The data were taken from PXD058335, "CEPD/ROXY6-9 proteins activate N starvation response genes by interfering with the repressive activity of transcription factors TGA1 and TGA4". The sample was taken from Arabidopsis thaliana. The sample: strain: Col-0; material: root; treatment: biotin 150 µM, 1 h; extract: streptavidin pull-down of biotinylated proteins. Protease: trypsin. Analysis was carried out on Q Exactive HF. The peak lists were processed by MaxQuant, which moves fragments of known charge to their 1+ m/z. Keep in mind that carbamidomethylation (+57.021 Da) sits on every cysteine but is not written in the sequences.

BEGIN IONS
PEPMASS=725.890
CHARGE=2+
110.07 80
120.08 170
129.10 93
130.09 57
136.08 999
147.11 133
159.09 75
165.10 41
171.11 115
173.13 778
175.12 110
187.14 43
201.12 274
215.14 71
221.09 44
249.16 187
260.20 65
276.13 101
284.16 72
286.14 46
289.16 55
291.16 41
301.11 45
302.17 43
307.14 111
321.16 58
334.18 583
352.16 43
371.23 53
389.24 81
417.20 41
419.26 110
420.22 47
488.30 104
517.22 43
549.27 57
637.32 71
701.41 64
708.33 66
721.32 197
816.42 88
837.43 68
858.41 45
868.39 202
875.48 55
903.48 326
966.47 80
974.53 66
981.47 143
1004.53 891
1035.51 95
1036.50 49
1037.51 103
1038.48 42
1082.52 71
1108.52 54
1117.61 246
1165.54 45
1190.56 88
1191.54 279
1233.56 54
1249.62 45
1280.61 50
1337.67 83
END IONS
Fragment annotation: 147.11 is y1, 260.20 is y2, 389.24 is y3, 488.30 is y4, 903.48 is y8, 1004.53 is y9, 1117.61 is y10, 171.11 is b2, 334.18 is b3, 129.10 is y1-H2O, 130.09 is y1-NH3, 371.23 is y3-H2O, 187.14 is internal IT-CO, 215.14 is internal IT, 221.09 is internal GY, 136.08 is imm Y
First choice: LGYITSDNVVELK [99%]
Mods: none | Matched intensity: 45% | Backbone bonds with an ion: 8 of 12 | Neutral mass: 1449.765 Da